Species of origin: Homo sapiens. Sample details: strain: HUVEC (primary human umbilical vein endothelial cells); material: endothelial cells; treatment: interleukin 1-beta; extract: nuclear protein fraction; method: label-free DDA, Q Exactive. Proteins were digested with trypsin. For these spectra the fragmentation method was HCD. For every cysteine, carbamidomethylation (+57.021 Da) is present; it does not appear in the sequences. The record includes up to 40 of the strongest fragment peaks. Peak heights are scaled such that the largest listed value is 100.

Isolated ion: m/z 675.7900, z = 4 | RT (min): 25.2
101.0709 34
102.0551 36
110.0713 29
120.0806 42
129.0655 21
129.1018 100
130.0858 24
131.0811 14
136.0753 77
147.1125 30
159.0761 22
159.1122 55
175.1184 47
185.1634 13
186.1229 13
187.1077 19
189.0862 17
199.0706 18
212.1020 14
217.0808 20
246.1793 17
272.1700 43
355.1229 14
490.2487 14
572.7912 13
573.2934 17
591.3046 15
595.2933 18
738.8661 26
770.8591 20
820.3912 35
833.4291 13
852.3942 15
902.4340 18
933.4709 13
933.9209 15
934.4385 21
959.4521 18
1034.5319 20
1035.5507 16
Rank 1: ASESSEQDYYSNM[Oxidation]RQEALGHEPR
Conf.: highly likely
Modified residues: oxidation on M13 | Molecular formula: C110H166N34O44S | Precursor error: -7.7 ppm | Share of listed intensity explained: 42% | Bonds covered: 7 of 22 | Taxon: Homo sapiens | Order taken from the database: A1-S2, E3-D8, S11-L18, G19-E21
Interpreted peaks:
136.0753 imm(Y)
175.1184 y1
272.1700 y2
102.0551 imm(E)
820.3912 y14-CH4SO++
101.0709 imm(Q)
110.0713 imm(H)
738.8661 y13-CH4SO++
159.0761 b2
770.8591 y13++
595.2933 y5
933.9209 y15++
852.3942 y14++
131.0811 a2